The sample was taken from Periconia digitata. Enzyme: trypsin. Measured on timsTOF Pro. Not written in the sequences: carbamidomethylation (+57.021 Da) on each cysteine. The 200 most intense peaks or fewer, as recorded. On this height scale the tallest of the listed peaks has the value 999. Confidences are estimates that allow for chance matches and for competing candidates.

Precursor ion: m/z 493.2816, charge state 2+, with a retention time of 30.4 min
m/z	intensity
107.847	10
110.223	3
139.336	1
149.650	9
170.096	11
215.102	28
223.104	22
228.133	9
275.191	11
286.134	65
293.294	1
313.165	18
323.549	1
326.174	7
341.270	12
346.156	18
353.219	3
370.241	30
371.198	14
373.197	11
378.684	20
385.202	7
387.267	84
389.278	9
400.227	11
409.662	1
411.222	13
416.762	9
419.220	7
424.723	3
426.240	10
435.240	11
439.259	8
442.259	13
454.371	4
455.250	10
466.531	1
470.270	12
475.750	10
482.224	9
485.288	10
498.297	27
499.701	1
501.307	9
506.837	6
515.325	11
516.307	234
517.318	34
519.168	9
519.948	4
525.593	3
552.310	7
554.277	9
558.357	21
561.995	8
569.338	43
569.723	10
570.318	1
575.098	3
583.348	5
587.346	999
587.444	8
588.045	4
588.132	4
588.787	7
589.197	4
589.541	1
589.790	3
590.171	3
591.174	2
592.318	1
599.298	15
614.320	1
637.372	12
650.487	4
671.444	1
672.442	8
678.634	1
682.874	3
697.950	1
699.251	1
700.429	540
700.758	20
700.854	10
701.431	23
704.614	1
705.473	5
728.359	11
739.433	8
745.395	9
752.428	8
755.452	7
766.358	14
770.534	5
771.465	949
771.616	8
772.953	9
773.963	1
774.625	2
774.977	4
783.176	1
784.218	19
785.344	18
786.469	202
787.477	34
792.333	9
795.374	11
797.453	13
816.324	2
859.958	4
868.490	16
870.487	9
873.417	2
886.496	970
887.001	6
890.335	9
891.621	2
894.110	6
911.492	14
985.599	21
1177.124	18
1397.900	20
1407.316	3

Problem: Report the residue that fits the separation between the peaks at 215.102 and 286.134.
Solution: The gap amounts to 71.032; the matching residue is alanine (A) at residue mass 71.037.

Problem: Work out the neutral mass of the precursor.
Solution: The value is 984.549 Da, the product of (m/z − 1.00728) and 2.

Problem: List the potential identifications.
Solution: VDALAELVR
Confidence in the match: secure

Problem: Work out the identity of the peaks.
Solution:
587.346 → y5
886.496 → y8
771.465 → y7
700.429 → y6
516.307 → y4
387.267 → y3
286.134 → b3
569.338 → y5-H2O
370.241 → y3-NH3
215.102 → b2
498.297 → y4-H2O
701.431 → y6 M+1
868.490 → y8-H2O
599.298 → b6
435.240 → y8-NH3^2
385.202 → internal ALAE
570.318 → y5-NH3

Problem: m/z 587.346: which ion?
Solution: The peak at m/z 587.346 belongs to y5, i.e. the last 5 residues (AELVR), charge 1+.